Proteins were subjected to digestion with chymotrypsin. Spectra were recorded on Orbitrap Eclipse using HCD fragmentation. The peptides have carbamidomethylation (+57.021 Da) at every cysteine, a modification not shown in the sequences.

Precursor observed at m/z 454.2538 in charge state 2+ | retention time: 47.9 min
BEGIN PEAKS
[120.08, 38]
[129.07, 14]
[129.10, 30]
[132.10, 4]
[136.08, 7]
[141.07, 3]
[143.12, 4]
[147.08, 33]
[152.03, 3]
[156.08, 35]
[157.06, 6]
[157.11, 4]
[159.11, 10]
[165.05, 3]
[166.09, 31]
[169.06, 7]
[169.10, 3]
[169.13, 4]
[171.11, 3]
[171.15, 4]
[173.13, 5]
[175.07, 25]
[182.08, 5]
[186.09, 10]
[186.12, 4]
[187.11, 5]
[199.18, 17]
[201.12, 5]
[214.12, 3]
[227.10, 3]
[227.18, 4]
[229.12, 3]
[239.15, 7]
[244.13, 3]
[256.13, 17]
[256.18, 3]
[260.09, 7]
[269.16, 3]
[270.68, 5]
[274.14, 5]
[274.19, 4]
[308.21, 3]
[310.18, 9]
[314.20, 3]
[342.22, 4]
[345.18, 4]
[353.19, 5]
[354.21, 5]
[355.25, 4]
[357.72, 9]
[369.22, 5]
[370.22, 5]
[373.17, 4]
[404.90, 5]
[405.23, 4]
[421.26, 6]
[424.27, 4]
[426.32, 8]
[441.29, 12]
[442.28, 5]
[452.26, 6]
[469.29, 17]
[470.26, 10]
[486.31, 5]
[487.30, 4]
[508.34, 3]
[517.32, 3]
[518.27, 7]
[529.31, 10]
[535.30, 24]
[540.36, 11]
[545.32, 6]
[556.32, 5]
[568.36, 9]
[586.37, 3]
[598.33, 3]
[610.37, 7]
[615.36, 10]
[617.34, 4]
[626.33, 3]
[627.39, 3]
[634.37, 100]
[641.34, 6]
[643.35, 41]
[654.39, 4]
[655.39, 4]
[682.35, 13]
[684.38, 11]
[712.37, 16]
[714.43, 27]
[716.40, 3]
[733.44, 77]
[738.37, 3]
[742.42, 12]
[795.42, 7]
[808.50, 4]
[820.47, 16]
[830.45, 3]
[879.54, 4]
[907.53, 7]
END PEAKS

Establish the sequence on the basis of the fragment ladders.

Neutral precursor mass: 906.493 Da, from m/z 454.2538 at charge 2+.

y ladder (C-terminus first), start = water + proton (19.018):
y1 166.09: +147.07 = F
y(n) 535.30: +369.21 = unidentified residues
y(n) 634.37: +99.07 = V
y(n) 733.44: +99.07 = V
y(n) 820.47: +87.03 = S
Last y ion to MH+: 87.03 = S

b ladder, starting at 1.007 for a proton, read from the N-terminus:
b2 175.07: +174.06 = a gap consistent with S + S
b3 274.14: +99.07 = V
b5 529.31: +255.17 = a gap that could be R + V
b6 643.35: +114.04 = N
b7 742.42: +99.07 = V
Subtracting water and the last b ion from MH+: 147.07 = F

The complement of y 535.30 lies 156.10 from b 529.31: R

The peptide SSVVRNVF is the match, with a theoretical mass of 906.492 Da.

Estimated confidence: confident
Explained peaks:
mz,ion
166.09,y1+
535.30,y4+
634.37,y5+
733.44,y6+
820.47,y7+
175.07,b2+
274.14,b3+
529.31,b5+
643.35,b6+
742.42,b7+
518.27,y4-NH3+
617.34,y5-NH3+
157.06,b2-H2O+
256.13,b3-H2O+
626.33,b6-NH3+
147.08,a2+
615.36,a6+
714.43,a7+
159.11,int(SV-CO)
169.10,int(SV-H2O)
186.12,int(NV-CO)
187.11,int(SV)
214.12,int(NV)
256.18,int(VR)
355.25,int(VVR)
370.22,int(VRN)
469.29,int(VVRN)
120.08,F immonium